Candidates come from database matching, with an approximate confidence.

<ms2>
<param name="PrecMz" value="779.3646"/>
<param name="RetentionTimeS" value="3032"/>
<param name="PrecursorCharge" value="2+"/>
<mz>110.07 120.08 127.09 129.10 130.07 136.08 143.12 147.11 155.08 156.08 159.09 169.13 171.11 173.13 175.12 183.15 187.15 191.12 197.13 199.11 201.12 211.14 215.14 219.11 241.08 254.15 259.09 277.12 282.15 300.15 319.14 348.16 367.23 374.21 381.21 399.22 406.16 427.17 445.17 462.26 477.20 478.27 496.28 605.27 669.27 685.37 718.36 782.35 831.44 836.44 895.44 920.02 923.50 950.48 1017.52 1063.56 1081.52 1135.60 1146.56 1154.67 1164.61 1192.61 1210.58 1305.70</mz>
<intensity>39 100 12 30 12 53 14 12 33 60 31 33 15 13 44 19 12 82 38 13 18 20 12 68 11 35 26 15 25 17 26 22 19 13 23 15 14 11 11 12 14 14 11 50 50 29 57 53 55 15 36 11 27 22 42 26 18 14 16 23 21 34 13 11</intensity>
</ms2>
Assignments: 175.12: y1, 669.27: y5, 782.35: y6, 895.44: y7, 1081.52: y8, 219.11: b2, 348.16: b3, 477.20: b4, 605.27: y5-CH4SO, 718.36: y6-CH4SO, 831.44: y7-CH4SO, 1017.52: y8-CH4SO, 1146.56: y9-CH4SO, 191.12: a2, 406.16: internal FEE, 427.17: internal EEW-H2O, 445.17: internal EEW, 120.08: imm. F, 159.09: imm. W
Potential peptides: {"AFEEWLLSEM(ox)MR": 0.55, "AFEEWLLSEMM(ox)R": 0.45}
Observed mass: 1556.715 Da

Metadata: The sample was digested using trypsin. Spectra were acquired on Q Exactive HF.